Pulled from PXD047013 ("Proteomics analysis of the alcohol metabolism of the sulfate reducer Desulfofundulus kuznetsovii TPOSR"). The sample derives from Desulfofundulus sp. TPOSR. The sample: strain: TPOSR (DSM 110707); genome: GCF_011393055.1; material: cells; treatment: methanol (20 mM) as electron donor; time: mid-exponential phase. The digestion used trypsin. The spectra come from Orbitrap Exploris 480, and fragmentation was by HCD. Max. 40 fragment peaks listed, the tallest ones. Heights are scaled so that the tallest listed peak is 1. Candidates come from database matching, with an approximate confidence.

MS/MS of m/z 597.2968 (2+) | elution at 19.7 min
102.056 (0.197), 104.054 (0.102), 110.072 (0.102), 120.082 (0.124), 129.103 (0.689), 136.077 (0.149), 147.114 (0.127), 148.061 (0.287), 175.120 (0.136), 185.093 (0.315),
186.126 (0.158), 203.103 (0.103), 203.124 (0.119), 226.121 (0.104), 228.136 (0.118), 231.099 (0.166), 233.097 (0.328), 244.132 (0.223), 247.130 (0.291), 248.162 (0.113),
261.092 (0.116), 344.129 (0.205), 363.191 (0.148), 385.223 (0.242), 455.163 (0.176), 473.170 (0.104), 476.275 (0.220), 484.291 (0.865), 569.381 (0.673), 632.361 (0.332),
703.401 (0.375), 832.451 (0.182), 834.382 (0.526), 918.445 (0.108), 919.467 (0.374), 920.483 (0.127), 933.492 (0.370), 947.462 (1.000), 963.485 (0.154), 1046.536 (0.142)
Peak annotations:
248.162	y2
363.191	y3
476.275	y4
632.361	y6
703.401	y7
832.451	y8
933.492	y9
261.092	b2
1046.536	y10-H2O
344.129	b3-H2O
473.170	b4-H2O
102.056	a1
233.097	a2
228.136	internal-AGV
104.054	Imm-M
Ranking:
1) EMTEAGVLDKT (confidence 0.90)
PTMs: none
Molecular formula: C49H84N12O20S
Cleavages seen: 7 of 10